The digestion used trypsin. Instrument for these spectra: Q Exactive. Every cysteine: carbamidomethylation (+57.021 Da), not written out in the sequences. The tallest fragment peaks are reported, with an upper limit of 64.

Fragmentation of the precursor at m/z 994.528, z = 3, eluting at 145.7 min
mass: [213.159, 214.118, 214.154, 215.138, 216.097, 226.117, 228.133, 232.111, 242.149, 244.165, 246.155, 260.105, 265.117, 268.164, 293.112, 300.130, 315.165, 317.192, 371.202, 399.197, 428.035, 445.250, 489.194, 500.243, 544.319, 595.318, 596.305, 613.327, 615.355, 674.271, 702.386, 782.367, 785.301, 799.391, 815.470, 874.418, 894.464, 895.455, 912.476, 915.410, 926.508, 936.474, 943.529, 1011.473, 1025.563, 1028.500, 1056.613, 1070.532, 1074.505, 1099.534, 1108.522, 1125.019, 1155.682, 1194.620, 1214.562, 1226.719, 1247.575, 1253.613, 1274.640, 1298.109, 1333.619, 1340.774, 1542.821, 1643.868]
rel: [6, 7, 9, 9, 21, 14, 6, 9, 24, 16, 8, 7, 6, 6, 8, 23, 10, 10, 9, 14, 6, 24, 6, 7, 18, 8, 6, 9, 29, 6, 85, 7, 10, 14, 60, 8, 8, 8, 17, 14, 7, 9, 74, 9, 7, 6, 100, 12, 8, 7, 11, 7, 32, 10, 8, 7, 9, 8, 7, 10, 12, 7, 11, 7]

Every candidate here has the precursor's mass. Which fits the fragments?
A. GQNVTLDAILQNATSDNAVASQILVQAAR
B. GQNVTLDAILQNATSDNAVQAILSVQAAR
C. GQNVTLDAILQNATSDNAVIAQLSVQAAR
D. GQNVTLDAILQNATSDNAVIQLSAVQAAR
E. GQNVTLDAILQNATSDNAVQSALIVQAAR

D

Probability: 0.99
Ion assignments: y2 (246.155), y3 (317.192), y4 (445.250), y5 (544.319), y6 (615.355), y7 (702.386), y8 (815.470), y9 (943.529), y10 (1056.613), y11 (1155.682), y12 (1226.719), y15 (1542.821), y16 (1643.868), b3 (300.130), b4 (399.197), b5 (500.243), b6 (613.327), b8 (799.391), b9 (912.476), b10 (1025.563), y9-17 (926.508), b6-18 (595.318), b6-17 (596.305), b8-17 (782.367), b9-18 (894.464), b9-17 (895.455), a4 (371.202), internal VI (213.159), internal NV (214.118), internal LQ-28 (214.154), internal TL (215.138), internal VQ (228.133), internal LQ (242.149), internal NVT (315.165)